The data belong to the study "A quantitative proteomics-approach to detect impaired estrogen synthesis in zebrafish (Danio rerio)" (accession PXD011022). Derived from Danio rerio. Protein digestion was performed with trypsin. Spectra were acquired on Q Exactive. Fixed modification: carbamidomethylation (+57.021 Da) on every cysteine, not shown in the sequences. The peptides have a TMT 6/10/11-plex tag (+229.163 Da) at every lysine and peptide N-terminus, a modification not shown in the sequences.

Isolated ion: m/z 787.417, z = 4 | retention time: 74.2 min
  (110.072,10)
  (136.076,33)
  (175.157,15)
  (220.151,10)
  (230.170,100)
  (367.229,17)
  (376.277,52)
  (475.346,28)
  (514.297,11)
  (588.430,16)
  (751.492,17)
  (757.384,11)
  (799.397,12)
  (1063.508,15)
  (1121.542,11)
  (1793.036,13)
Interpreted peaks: 110.072 = imm(H), 136.076 = imm(Y), 230.170 = whole tag, 367.229 = b(1), 376.277 = y(1), 475.346 = y(2), 514.297 = b(2), 588.430 = y(3), 751.492 = y(4), 757.384 = b(4), 799.397 = b(15)+++
ID: HFNEYRDELKPFMDDYLVK (0.90)
Modifications: only the fixed ones
Chemical formula: C137[13C]12H223N30[15N]3O39S
Calculated monoisotopic mass: 3145.6515 Da
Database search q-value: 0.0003
Species: Danio rerio
Neutral mass: 3145.639 Da
Residues whose order the peaks leave open: N3-E4, Y5-D15